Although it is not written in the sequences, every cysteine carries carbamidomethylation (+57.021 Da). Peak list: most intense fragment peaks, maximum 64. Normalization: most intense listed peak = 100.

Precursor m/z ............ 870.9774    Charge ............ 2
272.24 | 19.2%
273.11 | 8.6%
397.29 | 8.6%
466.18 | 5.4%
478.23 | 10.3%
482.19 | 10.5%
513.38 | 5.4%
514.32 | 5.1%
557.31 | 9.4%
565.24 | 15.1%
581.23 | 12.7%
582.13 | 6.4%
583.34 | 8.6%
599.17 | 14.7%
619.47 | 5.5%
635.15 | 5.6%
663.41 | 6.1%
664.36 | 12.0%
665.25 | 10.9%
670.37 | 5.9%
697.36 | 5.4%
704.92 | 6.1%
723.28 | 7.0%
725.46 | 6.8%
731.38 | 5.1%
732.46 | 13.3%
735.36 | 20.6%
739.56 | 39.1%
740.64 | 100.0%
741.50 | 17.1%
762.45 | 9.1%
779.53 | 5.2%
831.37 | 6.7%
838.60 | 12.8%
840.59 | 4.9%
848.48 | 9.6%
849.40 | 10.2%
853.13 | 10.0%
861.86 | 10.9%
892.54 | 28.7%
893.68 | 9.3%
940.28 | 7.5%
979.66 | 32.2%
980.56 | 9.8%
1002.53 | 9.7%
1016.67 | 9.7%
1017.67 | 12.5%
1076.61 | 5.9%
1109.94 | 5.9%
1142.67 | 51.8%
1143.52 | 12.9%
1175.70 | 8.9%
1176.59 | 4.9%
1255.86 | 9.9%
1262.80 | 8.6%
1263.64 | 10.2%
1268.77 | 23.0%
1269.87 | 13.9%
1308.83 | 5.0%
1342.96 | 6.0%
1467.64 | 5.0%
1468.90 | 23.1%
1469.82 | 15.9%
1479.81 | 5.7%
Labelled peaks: y(3) 397.29, y(4)-H2O 478.23, y(5)-H2O 565.24, b(6)-H2O 581.23, b(6)-H2O isotope 582.13, y(5) 583.34, b(6) 599.17, y(11)-H2O++ 619.47, b(7) 762.45, b(8)-H2O 831.37, b(8) 849.40, prec-H2O++ 861.86, y(8) 892.54, y(8) isotope 893.68, y(9) 979.66, y(9) isotope 980.56, y(10) 1142.67, y(10) isotope 1143.52, y(11) 1255.86, y(12) 1342.96
Top hit: LAVDSIYSPVLSVSYK
Match confidence: highly likely, 90%
Modified residues: none; Molecular formula: C81H129N17O25; Mass error: +3.3 ppm; Backbone bonds with an ion: 7 of 15; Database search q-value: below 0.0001; Source protein: DNA-directed RNA polymerase subunit alpha (rpoA, U1ETJ2); Protein positions: 162-177; Species: Cutibacterium granulosum; Neutral mass: 1739.940 Da

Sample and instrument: Derived from Cutibacterium granulosum DSM 20700. Digest: trypsin. Spectra were acquired by CID fragmentation; the instrument was Orbitrap Fusion Lumos. Expect fragment mass errors of up to 0.5 m/z.